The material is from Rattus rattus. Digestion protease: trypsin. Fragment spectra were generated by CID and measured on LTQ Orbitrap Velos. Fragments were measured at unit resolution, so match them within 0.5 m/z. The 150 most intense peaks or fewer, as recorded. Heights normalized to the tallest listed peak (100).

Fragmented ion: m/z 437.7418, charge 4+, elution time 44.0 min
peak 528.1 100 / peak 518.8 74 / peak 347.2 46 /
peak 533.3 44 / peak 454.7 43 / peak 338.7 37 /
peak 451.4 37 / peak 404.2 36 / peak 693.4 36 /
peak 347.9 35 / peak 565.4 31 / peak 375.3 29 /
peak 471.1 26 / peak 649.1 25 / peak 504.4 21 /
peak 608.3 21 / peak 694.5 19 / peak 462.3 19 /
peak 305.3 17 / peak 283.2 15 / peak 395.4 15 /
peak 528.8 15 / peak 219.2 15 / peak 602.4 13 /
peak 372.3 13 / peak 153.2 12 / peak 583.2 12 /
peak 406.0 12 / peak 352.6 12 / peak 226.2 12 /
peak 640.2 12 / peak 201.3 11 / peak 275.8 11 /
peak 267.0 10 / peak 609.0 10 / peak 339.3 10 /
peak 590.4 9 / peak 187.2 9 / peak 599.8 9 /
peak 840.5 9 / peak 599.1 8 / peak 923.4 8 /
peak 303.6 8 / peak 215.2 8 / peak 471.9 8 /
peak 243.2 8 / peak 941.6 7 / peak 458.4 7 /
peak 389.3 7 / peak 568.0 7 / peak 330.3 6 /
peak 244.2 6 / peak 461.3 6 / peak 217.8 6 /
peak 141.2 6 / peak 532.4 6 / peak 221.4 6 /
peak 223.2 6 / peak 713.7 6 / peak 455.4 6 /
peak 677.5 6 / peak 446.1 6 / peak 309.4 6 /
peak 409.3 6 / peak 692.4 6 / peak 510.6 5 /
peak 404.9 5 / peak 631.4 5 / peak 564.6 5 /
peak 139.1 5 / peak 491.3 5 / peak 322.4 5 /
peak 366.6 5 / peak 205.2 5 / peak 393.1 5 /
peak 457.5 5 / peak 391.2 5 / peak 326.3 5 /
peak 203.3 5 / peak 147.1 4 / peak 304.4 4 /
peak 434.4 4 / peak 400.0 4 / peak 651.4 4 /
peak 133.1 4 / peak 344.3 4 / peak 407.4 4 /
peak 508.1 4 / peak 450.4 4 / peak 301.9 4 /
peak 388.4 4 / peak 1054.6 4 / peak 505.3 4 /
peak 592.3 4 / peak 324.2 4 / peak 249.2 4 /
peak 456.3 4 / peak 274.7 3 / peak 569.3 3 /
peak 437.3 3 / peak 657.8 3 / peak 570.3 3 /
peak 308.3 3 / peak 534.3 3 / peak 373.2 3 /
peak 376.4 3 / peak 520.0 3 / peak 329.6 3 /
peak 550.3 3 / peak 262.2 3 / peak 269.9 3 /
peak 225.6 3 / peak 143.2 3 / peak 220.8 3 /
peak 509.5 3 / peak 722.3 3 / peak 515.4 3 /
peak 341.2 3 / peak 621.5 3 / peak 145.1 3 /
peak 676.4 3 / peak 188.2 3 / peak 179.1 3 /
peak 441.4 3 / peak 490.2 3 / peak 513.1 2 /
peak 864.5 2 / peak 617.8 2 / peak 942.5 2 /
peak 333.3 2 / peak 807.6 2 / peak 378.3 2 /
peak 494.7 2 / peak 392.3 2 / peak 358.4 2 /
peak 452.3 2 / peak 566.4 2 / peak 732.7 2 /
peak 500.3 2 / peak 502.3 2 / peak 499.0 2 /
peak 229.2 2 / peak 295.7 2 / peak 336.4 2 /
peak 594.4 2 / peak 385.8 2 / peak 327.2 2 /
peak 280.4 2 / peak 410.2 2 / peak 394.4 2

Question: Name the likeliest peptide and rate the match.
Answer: (itraq8)-EVC(cam)FTIENK(itraq8)
Assignment confidence: near certain, 99%
Lower-ranked matches: none found

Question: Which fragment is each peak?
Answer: b_6 2+ (528.1) | b_6-H2O 2+ (518.8) | b_2 (533.3) | y_5 2+ (454.7) | y_1 (451.4) | y_4 2+ (404.2) | b_3 (693.4) | y_3 2+ (347.9) | y_2 (565.4) | y_8-H2O 2+ or b_8 2+ (649.1) | y_7 2+ (608.3) | y_3 (694.5) | b_5-H2O 2+ (462.3) | y_4-H2O 2+ (395.4) | y_6 2+ (528.8) | y_1 2+ (226.2) | b_4 (840.5) | b_5 (941.6) | b_6 (1054.6) | b_2 M+1 (534.3) | b_5 M+1 (942.5) | y_1 M+1 (452.3) | y_2 M+1 (566.4)

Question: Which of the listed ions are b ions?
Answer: b2, b3, b4, b5 and b6.

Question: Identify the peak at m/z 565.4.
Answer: Ion y_2 is the peak at m/z 565.4: the last 2 residues (NK), charge 1+.